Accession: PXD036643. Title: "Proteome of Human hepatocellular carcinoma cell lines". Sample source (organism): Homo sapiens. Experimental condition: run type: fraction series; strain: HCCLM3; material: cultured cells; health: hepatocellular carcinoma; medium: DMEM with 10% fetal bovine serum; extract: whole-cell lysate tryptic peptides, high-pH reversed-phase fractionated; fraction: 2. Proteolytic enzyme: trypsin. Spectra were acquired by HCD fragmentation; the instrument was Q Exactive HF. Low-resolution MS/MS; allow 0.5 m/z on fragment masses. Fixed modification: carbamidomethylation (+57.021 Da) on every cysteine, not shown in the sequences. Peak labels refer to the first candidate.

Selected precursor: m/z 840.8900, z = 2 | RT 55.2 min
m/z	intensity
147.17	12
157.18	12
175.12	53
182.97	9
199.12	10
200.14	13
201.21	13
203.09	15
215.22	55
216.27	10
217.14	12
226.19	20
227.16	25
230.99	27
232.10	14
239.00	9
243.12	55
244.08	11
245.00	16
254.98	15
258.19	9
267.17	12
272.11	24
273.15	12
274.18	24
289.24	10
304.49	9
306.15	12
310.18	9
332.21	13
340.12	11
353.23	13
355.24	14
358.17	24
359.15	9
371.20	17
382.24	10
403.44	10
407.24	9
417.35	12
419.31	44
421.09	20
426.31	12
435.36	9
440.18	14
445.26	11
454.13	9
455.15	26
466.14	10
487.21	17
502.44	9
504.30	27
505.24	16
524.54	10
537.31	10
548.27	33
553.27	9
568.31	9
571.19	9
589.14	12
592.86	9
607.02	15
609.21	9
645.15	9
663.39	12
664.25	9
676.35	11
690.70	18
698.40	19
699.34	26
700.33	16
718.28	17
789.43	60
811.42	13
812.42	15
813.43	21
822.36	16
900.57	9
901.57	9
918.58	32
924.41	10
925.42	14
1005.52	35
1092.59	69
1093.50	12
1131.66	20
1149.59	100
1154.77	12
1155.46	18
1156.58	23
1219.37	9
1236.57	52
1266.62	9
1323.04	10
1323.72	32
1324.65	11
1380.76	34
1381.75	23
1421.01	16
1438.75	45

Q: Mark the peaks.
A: 175.12 y1+, 215.22 a2+, 243.12 b2+, 306.15 y2+, 340.12 b3-H2O+, 358.17 b3+, 419.31 y3+, 445.26 b4+, 504.30 a5+, 548.27 y4+, 571.19 b6-H2O+, 589.14 b6+, 676.35 y5+, 789.43 y6+, 918.58 y7+, 1005.52 y8+, 1092.59 y9+, 1093.50 y9+ isotope, 1149.59 y10+, 1236.57 y11+, 1323.72 y12+, 1324.65 y12+ isotope, 1438.75 y13+

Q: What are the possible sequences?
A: LEDSSGSSELQEIMR 99%

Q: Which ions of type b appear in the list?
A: b2, b3, b4 and b6.

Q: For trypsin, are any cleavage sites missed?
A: Zero missed sites.